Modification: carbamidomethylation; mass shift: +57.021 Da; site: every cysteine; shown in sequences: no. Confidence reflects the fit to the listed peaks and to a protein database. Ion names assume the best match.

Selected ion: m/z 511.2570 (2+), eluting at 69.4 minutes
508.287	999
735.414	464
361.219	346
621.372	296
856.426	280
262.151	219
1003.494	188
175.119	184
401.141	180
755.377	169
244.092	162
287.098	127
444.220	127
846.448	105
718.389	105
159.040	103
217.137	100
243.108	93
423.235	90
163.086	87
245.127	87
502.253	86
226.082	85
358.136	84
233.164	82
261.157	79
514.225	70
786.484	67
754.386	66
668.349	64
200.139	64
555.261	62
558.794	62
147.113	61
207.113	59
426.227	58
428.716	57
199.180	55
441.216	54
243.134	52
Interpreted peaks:
y1	175.119
y2	262.151
y3	361.219
y4	508.287
y5	621.372
y6	735.414
b1	159.040
b2	287.098
b3	401.141
b4	514.225
y2-NH3	245.127
y6-NH3	718.389
y7-NH3	846.448
y7-H2O++	423.235
precursor-H2O++	502.253
int. IF-CO	233.164
int. QN	243.108
int. IF	261.157
Interpretation: [+43.0058]-DQNIFVSR, probability 0.99
Molecular formula: C43H68N14O15 | Theoretical neutral mass: 1020.4989 Da | Explained intensity: 64% | Bond coverage: 7 of 7 | Protein match: RNA-binding protein 28 (RBM28, Q9NW13) | Precursor neutral mass: 1020.499 Da

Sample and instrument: The sample was sourced from Homo sapiens. Experimental condition: strain: NB4; material: cells; medium: RPMI-1640; method: label-free nanoLC-MS/MS, Q Exactive, Top10 HCD. Proteolysis: trypsin. Ion dissociation was performed by HCD.